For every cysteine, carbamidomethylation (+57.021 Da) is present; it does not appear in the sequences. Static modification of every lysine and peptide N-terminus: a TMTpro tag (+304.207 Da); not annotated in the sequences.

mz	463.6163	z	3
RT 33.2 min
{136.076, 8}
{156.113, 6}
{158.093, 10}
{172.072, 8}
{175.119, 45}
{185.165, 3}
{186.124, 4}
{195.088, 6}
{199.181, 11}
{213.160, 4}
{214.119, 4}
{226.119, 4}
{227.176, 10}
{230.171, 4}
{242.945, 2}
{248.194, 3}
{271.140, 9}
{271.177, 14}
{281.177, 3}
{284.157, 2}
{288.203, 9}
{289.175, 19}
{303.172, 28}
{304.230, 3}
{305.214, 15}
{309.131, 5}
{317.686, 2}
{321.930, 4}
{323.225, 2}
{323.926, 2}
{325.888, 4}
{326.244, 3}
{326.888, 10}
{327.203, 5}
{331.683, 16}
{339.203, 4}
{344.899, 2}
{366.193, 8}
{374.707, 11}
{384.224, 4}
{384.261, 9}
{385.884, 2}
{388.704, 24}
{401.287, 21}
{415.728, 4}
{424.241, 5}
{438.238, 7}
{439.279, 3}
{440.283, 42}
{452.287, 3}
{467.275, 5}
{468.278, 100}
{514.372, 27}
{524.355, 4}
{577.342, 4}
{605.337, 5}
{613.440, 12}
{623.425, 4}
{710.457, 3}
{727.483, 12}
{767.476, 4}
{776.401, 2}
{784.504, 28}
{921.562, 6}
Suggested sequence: YHGNVILLR
Certainty: high
Calculated monoisotopic mass: 1387.8261 Da
Precursor mass error: +0.7 ppm
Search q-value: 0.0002
Source protein: Fatty acid synthase (Fasn, P12785)
Protein positions: 2433-2441
Taxon: Rattus norvegicus
Measured neutral mass: 1387.827 Da
Residues whose order the peaks leave open: none
Annotation:
* 136.076 = immonium Y
* 158.093 = y1-NH3
* 172.072 = internal GN
* 175.119 = y1
* 185.165 = internal VI-CO
* 186.124 = internal NV-CO
* 195.088 = internal HG
* 199.181 = internal IL-CO
* 213.160 = internal VI
* 214.119 = internal NV
* 227.176 = internal IL
* 271.140 = internal GNV
* 271.177 = y2-NH3
* 288.203 = y2
* 303.172 = b2^2
* 305.214 = whole tag
* 309.131 = internal HGN
* 326.244 = internal VIL
* 327.203 = internal NVI
* 331.683 = b3^2
* 384.224 = internal GNVI
* 384.261 = y3-NH3
* 388.704 = b4^2
* 401.287 = y3
* 438.238 = b5^2
* 440.283 = a1
* 468.278 = b1
* 514.372 = y4
* 577.342 = a2
* 605.337 = b2
* 613.440 = y5
* 710.457 = y6-NH3
* 727.483 = y6
* 767.476 = y7-NH3
* 776.401 = b4
* 784.504 = y7
* 921.562 = y8

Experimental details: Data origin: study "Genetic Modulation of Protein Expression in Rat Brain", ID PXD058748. Organism(s): Rattus norvegicus. The sample: material: whole brain. Cleavage enzyme: trypsin. The instrument was Orbitrap Fusion, and the fragmentation method was HCD.